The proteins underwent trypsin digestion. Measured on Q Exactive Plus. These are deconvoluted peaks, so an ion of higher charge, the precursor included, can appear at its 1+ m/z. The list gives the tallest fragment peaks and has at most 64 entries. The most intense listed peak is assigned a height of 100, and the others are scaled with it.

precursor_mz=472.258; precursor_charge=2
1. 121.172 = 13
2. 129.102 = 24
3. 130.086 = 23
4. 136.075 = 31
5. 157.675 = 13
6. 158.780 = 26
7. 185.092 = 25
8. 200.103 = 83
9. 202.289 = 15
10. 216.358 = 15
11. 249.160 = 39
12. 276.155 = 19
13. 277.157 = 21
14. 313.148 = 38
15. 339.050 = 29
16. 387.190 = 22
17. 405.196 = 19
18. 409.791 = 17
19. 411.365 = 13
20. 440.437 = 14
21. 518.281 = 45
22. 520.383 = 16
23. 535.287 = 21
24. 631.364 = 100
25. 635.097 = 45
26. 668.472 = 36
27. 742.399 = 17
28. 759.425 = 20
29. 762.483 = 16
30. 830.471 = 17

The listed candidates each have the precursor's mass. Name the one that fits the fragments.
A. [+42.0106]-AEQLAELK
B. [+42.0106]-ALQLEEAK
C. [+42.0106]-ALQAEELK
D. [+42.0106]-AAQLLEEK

Choice D, [+42.0106]-AAQLLEEK.

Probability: 0.99
Annotated peaks:
129.10  y1-H2O
130.09  y1-NH3
185.09  b2
200.10  internal AQ
276.16  y2
313.15  b3
387.19  y3-H2O
405.20  y3
518.28  y4
631.36  y5
742.40  y6-NH3
759.43  y6